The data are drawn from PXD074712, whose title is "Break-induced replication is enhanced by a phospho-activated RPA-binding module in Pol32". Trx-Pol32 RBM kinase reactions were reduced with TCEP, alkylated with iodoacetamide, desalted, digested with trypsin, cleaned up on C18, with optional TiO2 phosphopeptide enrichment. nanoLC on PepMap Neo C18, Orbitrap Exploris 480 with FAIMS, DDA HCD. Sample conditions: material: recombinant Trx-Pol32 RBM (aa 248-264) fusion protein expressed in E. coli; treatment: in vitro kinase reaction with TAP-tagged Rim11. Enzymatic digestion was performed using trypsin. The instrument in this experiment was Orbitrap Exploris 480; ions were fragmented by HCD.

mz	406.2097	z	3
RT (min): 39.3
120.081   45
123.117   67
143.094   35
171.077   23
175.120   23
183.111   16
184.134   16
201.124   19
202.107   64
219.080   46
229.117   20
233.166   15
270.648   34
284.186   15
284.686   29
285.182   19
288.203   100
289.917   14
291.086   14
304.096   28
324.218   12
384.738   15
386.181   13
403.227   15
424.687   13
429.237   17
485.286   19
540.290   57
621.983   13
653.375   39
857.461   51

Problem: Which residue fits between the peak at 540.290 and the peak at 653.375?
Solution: Delta = 113.085; match: leucine or isoleucine (L/I) (residue mass 113.084).

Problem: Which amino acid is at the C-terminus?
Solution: Arginine (R)

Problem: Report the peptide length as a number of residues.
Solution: Peptide length = 10 residues.

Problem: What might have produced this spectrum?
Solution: LDMGFIHDIR - 99%

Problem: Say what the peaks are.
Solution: 288.203 -> y2; 540.290 -> y4; 857.461 -> y7; 120.081 -> Imm-F; 653.375 -> y5; 270.648 -> y4++; 304.096 -> internal DMG; 175.120 -> y1; 229.117 -> b2; 201.124 -> a2; 429.237 -> y7++; 403.227 -> y3